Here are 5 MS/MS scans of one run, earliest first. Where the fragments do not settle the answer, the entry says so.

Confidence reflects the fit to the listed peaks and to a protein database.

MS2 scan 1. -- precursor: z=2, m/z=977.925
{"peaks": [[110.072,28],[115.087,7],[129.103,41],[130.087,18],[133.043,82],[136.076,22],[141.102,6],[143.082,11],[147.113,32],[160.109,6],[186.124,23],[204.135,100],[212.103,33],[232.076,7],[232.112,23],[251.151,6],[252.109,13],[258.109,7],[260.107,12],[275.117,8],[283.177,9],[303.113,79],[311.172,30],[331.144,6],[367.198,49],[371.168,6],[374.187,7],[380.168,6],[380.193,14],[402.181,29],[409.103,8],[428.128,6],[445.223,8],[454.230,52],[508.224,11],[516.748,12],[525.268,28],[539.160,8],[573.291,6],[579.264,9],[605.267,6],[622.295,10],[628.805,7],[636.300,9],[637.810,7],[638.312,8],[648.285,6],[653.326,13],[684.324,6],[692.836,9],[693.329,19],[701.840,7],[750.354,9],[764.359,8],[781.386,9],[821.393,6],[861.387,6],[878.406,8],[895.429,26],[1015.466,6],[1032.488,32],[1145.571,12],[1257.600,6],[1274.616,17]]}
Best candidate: AAC(+57.02)VC(+47.98)QELHNQQASYGK
Conf.: highly likely
Competing matches: none found
Modifications: carbamidomethylation on C3 and trioxidation on C5
Matched intensity: 86%
Peak assignments:
- 110.072: imm H
- 115.087: a2+
- 129.103: y1-H2O+
- 130.087: y1-NH3+
- 133.043: imm C(cam)
- 136.076: imm Y
- 143.082: b2+
- 147.113: y1+
- 186.124: y2-H2O+
- 204.135: y2+
- 232.076: int AC(+57.02)
- 232.112: int C(+57.02)V-CO
- 251.151: int LH
- 252.109: int HN
- 258.109: int QE
- 260.107: int C(+57.02)V
- 275.117: a3+
- 303.113: b3+
- 331.144: int AC(+57.02)V
- 367.198: y3+
- 371.168: int NQQ
- 374.187: a4+
- 380.168: int HNQ
- 380.193: int ELH
- 402.181: b4+
- 409.103: int C(+47.98)QE
- 454.230: y4+
- 508.224: int HNQQ
- 516.748: y9++
- 525.268: y5+
- 539.160: int C(+57.02)VC(+47.98)Q
- 573.291: y10++
- 628.805: y11-H2O++
- 636.300: y6-NH3+
- 637.810: y11++
- 638.312: y11++ isotope
- 653.326: y6+
- 692.836: y12-H2O++
- 693.329: y12-NH3++
- 701.840: y12++
- 764.359: y7-NH3+
- 781.386: y7+
- 878.406: y8-NH3+
- 895.429: y8+
- 1015.466: y9-NH3+
- 1032.488: y9+
- 1145.571: y10+
- 1257.600: y11-NH3+
- 1274.616: y11+

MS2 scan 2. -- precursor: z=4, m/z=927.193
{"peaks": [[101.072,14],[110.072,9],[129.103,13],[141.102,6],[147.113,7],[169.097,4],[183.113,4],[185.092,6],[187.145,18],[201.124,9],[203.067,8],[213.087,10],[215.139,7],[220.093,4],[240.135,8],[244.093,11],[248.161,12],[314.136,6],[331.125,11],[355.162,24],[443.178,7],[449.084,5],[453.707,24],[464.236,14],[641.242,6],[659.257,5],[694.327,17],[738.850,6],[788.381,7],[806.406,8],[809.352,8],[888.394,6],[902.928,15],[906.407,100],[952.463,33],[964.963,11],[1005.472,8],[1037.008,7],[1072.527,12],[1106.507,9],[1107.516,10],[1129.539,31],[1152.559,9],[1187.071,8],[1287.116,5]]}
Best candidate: TLDPEHLGQN(+0.98)GVQREEVPAADLSDQVPDTESETK
Conf.: highly likely
Competing matches: none found
Modifications: deamidation on N10
Matched intensity: 87%
Peak assignments:
- 101.072: imm Q
- 110.072: imm H
- 129.103: y1-H2O+
- 141.102: int PA-CO
- 147.113: y1+
- 169.097: int PA
- 183.113: int LS-H2O
- 185.092: int DP-CO
- 187.145: a2+
- 201.124: int LS
- 203.067: int SD
- 213.087: int DP
- 215.139: b2+
- 240.135: int PAA
- 244.093: int QN(+0.98)
- 248.161: y2+
- 314.136: int PDT
- 331.125: int SDQ
- 355.162: int PAAD
- 443.178: int PDTE
- 453.707: y8++
- 464.236: y4+
- 659.257: int PDTESE
- 694.327: y6+
- 806.406: b7+
- 809.352: y7+
- 888.394: y8-H2O+
- 902.928: b16++
- 906.407: y8+
- 952.463: b17++
- 1005.472: y9+
- 1106.507: b10+
- 1107.516: b10+ isotope
- 1129.539: b21++
- 1287.116: b24++

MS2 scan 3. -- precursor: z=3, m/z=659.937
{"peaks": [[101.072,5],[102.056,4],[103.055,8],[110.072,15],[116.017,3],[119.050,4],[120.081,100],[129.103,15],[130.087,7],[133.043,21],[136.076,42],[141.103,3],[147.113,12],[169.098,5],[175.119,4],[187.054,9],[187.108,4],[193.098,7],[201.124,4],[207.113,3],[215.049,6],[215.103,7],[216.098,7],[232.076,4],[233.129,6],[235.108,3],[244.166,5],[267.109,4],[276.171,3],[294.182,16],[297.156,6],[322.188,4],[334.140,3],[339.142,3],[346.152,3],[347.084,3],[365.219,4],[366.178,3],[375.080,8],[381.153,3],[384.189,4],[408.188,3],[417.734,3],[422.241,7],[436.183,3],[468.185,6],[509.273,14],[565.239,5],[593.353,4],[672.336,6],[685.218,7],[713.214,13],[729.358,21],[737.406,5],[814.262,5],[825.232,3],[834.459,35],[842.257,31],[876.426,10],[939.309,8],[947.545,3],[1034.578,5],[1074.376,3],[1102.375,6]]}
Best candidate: C(+39.99)AC(+57.02)SNHEPYFGYSGAFK
Conf.: more likely than not
Competing matches: none found
Peak assignments:
- 102.056: imm E
- 110.072: imm H
- 116.017: a1+
- 120.081: imm F
- 129.103: y1-H2O+
- 130.087: y1-NH3+
- 133.043: imm C(cam)
- 136.076: imm Y
- 147.113: y1+
- 187.054: a2+
- 215.049: b2+
- 216.098: int SGA
- 232.076: int AC(+57.02)
- 267.109: int HE
- 276.171: y2-H2O+
- 294.182: y2+
- 339.142: int SNH
- 347.084: a3+
- 365.219: y3+
- 375.080: b3+
- 381.153: int NHE
- 422.241: y4+
- 468.185: int SNHE
- 509.273: y5+
- 672.336: y6+
- 685.218: a6+
- 713.214: b6+
- 729.358: y7+
- 814.262: a7+
- 825.232: b7-NH3+
- 842.257: b7+
- 876.426: y8+
- 939.309: b8+
- 1074.376: a9+
- 1102.375: b9+

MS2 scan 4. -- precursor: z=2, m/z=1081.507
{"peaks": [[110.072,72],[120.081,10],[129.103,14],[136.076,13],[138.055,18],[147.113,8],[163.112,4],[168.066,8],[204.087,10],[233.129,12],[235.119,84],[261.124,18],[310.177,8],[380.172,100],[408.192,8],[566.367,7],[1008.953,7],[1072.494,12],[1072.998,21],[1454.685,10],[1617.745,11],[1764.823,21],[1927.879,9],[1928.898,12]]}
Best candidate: HPYFYGPELLFHAEEYK plus a sodium ion in place of a proton (+21.982 Da), site not determined
Conf.: about even
Competing matches: none found
Peak assignments:
- 110.072: imm H
- 120.081: imm F
- 129.103: y1-H2O+
- 136.076: imm Y
- 147.113: y1+
- 233.129: int PY-CO
- 235.119: b2+
- 261.124: int PY
- 310.177: y2+
- 380.172: b3-H2O+
- 408.192: int PYF
- 1072.494: p-H2O++
- 1072.998: p-NH3++
- 1454.685: y12+
- 1617.745: y13+
- 1764.823: y14+
- 1927.879: y15+
- 1928.898: y15+ isotope

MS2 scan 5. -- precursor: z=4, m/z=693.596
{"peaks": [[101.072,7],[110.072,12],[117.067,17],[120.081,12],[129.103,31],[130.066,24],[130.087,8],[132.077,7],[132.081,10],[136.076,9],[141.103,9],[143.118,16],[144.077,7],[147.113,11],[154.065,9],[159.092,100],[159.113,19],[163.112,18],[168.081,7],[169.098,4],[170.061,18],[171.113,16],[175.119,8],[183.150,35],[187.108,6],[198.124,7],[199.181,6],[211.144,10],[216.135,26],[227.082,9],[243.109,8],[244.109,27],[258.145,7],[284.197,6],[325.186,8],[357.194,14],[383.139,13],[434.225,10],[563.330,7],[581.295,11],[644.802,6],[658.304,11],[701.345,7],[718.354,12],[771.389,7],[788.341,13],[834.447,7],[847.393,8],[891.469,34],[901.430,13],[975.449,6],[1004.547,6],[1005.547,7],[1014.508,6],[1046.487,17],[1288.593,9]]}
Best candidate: SVDGK(+57.02)EDLIWGLLNQAQEHFGTEK
Conf.: less likely
Competing matches: SVDGKE(+57.02)DLIWGLLNQAQEHFGTEK [less likely]; SVDGKED(+57.02)LIWGLLNQAQEHFGTEK [less likely]; SVD(+57.02)GKEDLIWGLLNQAQEHFGTEK [less likely]
Peak assignments (top candidate):
- 101.072: imm Q
- 110.072: imm H
- 120.081: imm F
- 129.103: y1-H2O+
- 130.066: y2-NH3++
- 130.087: y1-NH3+
- 143.118: int GL-CO
- 147.113: y1+
- 159.092: imm W
- 159.113: a2+
- 169.098: b2-H2O+
- 171.113: int GL
- 187.108: b2+
- 243.109: int NQ
- 244.109: int WG
- 258.145: y2-H2O+
- 284.197: int GLL
- 357.194: int IWG
- 434.225: y4+
- 581.295: y5+
- 644.802: y11++
- 701.345: y12++
- 718.354: y6+
- 788.341: b7+
- 847.393: y7+
- 901.430: b8+
- 975.449: y8+
- 1014.508: b9+
- 1046.487: y9+
- 1288.593: y11+

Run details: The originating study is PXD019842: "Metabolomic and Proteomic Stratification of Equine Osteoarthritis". This one is from Equus caballus. Synovial fluid from horses with varying osteoarthritis severity was analysed by label-free proteomics, both native and after ProteoMiner depletion. The study aims to find protein markers that stratify osteoarthritis severity. Proteolytic enzyme: trypsin. Spectrometer: Q Exactive.